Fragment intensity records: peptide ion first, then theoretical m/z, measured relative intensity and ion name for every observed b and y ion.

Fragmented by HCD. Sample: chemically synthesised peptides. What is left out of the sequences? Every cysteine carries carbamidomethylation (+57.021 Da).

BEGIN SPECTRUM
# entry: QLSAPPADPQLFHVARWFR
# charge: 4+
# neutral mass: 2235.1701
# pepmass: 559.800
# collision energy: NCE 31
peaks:
m=175.119 h=0.09 <y1>; m=242.150 h=0.07 <b2>; m=322.187 h=0.13 <y2>; m=329.182 h=0.03 <b3>; m=400.219 h=0.07 <b4>; m=417.740 h=0.01 <y6²⁺>; m=486.270 h=0.47 <y7²⁺>; m=497.272 h=0.08 <b5>;
m=508.267 h=0.01 <y3>; m=524.612 h=0.01 <y12³⁺>; m=580.642 h=0.23 <y14³⁺>; m=612.993 h=0.68 <y15³⁺>; m=616.346 h=0.33 <y9²⁺>; m=665.362 h=0.03 <b7>; m=680.375 h=0.21 <y10²⁺>; m=703.378 h=0.05 <y18³⁺>;
m=728.902 h=1.00 <y11²⁺>; m=780.389 h=0.02 <b8>; m=786.415 h=0.13 <y12²⁺>; m=786.912 h=0.11 <b15²⁺>; m=821.934 h=0.11 <y13²⁺>; m=870.460 h=0.25 <y14²⁺>; m=918.986 h=0.03 <y15²⁺>
END SPECTRUM

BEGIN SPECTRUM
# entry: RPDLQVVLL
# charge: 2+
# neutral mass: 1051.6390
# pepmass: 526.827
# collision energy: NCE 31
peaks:
m=132.102 h=0.13 <y1>; m=245.186 h=0.47 <y2>; m=254.161 h=0.02 <b2>; m=305.669 h=0.15 <b5²⁺>; m=344.254 h=0.02 <y3>; m=355.203 h=0.30 <b6²⁺>; m=369.188 h=0.03 <b3>; m=404.737 h=0.16 <b7²⁺>;
m=461.279 h=0.05 <b8²⁺>; m=482.272 h=0.02 <b4>; m=610.331 h=0.33 <b5>; m=709.399 h=0.82 <b6>; m=808.468 h=1.00 <b7>; m=921.552 h=0.20 <b8>
END SPECTRUM

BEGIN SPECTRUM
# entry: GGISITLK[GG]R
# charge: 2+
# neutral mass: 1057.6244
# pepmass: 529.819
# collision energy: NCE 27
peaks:
m=115.050 h=0.01 <b2>; m=175.119 h=0.09 <y1>; m=228.134 h=0.17 <b3>; m=315.166 h=0.27 <b4>; m=316.198 h=0.02 <y4²⁺>; m=372.740 h=0.03 <y5²⁺>; m=416.256 h=0.14 <y6²⁺>; m=417.257 h=0.16 <y2>;
m=428.250 h=0.04 <b5>; m=472.798 h=0.14 <y7²⁺>; m=501.309 h=0.06 <y8²⁺>; m=529.298 h=0.04 <b6>; m=530.341 h=0.35 <y3>; m=631.389 h=1.00 <y4>; m=744.473 h=0.33 <y5>; m=831.505 h=0.61 <y6>;
m=884.520 h=0.02 <b8>
END SPECTRUM

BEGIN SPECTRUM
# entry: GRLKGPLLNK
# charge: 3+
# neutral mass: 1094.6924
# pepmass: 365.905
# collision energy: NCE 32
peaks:
m=147.113 h=0.54 <y1>; m=214.130 h=1.00 <b2>; m=256.669 h=0.24 <b5²⁺>; m=261.156 h=0.85 <y2>; m=292.692 h=0.35 <y5²⁺>; m=305.195 h=0.19 <b6²⁺>; m=327.214 h=0.19 <b3>; m=361.737 h=0.45 <b7²⁺>;
m=374.240 h=0.70 <y3>; m=455.309 h=0.67 <b4>; m=487.324 h=0.56 <y4>; m=512.330 h=0.66 <b5>; m=584.377 h=0.14 <y5>; m=641.398 h=0.12 <y6>; m=722.467 h=0.16 <b7>
END SPECTRUM

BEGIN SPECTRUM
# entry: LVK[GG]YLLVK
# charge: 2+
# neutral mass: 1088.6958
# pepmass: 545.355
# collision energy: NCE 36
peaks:
m=147.113 h=0.76 <y1>; m=213.160 h=0.29 <b2>; m=246.181 h=0.49 <y2>; m=359.265 h=0.37 <y3>; m=439.279 h=0.09 <y6²⁺>; m=455.298 h=0.22 <b3>; m=472.349 h=0.35 <y4>; m=488.813 h=0.22 <y7²⁺>;
m=618.361 h=0.21 <b4>; m=635.413 h=0.70 <y5>; m=731.445 h=0.57 <b5>; m=844.529 h=0.10 <b6>; m=877.551 h=1.00 <y6>; m=943.598 h=0.01 <b7>; m=976.619 h=0.28 <y7>
END SPECTRUM

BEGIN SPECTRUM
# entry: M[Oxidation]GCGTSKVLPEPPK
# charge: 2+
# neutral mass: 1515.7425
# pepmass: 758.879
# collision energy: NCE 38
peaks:
m=147.113 h=0.09 <y1>; m=205.064 h=0.03 <b2>; m=244.166 h=0.45 <y2>; m=341.218 h=1.00 <y3>; m=365.095 h=0.05 <b3>; m=470.261 h=0.02 <y4>; m=567.314 h=0.09 <y5>; m=656.850 h=0.02 <y12²⁺>;
m=680.398 h=0.05 <y6>; m=738.291 h=0.02 <b7>; m=779.466 h=0.03 <y7>; m=837.359 h=0.07 <b8>; m=907.561 h=0.02 <y8>; m=950.443 h=0.05 <b9>; m=994.593 h=0.04 <y9>; m=1152.662 h=0.03 <y11>;
m=1176.539 h=0.03 <b11>
END SPECTRUM

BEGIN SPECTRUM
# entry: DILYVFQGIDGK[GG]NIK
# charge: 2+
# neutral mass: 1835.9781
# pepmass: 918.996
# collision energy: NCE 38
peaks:
m=147.113 h=0.09 <y1>; m=229.118 h=1.00 <b2>; m=342.202 h=0.90 <b3>; m=374.240 h=0.14 <y3>; m=505.266 h=0.21 <b4>; m=616.378 h=0.15 <y4>; m=673.399 h=0.50 <y5>; m=788.426 h=0.66 <y6>;
m=901.510 h=0.07 <y7>; m=958.532 h=0.39 <y8>; m=1233.659 h=0.28 <y10>; m=1332.727 h=0.07 <y11>
END SPECTRUM